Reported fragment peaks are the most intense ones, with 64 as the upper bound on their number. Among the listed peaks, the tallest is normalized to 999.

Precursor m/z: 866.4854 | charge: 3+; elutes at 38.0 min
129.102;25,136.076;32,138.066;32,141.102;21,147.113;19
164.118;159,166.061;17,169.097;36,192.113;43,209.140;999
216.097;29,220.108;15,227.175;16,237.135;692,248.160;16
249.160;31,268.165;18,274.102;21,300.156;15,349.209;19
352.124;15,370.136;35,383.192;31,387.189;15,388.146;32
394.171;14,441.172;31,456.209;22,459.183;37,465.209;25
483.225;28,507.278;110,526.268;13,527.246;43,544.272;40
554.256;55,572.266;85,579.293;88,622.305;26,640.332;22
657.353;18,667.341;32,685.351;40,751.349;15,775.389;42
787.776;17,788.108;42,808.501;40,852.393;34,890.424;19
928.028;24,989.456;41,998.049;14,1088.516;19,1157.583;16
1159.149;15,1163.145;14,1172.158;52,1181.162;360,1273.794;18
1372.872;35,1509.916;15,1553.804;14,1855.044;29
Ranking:
1) HVPTLQVLRPGLVVVHTEDGTTTK: 90%
Chemical formula: C115H193N33O35; Error: +0.3 ppm; Bond coverage: 11 of 23; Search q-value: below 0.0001; Protein: ATP synthase F(1) complex subunit delta, mitochondrial (Atp5f1d, Q9D3D9); Taxon: Mus musculus; Termini: one end was not made by the enzyme; Stretches of unproven order: H1-V2, P3-R9, P10-V14, G20-T21
Peaks accounted for: y1-H2O (129.10), y1 (147.11), a2 (209.14), b2 (237.14), y2 (248.16), int PGL (268.17), int DGT (274.10), y3 (349.21), y5 (507.28), y6 (622.31), y7 (751.35), y22+++ (787.78), y22+++ 13C (788.11), y8 (852.39), y9 (989.46), y10 (1088.52), y22-H2O++ (1172.16), y22++ (1181.16), b14 (1509.92), y15 (1553.80)

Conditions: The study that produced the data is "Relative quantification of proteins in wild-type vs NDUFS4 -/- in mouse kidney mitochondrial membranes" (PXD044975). Sampled organism(s): Mus musculus. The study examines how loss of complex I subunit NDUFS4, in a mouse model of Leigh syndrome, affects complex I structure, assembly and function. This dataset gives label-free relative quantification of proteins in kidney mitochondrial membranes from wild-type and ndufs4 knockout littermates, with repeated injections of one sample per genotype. Sample details: material: kidney mitochondrial membranes; genotype: wild type; health: healthy; time: age 4-5 weeks. Proteins were digested with trypsin. Run on Q Exactive HF, fragmented with HCD.